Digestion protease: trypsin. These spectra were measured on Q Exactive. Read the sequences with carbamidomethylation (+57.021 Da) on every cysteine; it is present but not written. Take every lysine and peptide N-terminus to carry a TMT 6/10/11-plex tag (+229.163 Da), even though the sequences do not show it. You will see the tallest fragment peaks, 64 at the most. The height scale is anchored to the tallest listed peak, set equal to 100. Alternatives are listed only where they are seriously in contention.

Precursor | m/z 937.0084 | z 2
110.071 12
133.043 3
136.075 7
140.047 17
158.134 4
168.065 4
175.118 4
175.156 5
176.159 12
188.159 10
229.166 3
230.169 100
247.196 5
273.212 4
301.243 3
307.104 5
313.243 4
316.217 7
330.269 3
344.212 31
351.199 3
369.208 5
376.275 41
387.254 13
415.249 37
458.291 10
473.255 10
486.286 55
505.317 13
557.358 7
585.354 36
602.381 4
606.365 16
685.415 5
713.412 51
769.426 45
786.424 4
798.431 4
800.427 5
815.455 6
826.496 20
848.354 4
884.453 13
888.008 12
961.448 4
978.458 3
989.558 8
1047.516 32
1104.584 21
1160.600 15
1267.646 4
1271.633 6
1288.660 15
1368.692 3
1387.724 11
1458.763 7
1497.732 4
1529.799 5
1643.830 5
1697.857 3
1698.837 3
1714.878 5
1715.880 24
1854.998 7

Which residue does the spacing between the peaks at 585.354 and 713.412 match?
The observed gap, 128.058, agrees with the residue mass of glutamine (Q), 128.059.

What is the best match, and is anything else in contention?
NAAVQIYDYTEK
How sure: almost certain

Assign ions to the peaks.
cleaved tag (230.17); b3 (486.29); b5 (713.41); y4 (769.43); y1 (376.28); b2 (415.25); b4 (585.35); y6 (1047.52); b1 (344.21); b8 (1104.58); b6 (826.50); y3 (606.37); y7 (1160.60); y8 (1288.66); a2 (387.25); y2 (505.32); y5 (884.45); y9 (1387.72); a3 (458.29); b7 (989.56); y10 (1458.76); a1 (316.22); imm(Y) (136.08); a4 (557.36); y8-NH3 (1271.63); a5 (685.42); y11 (1529.80); b9 (1267.65); b11 (1497.73); b10 (1368.69)

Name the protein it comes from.
Major vault protein (NEMVEDRAFT_v1g190506, A7SJL4), residues 470 to 481; number of other genes with the same peptide: 1.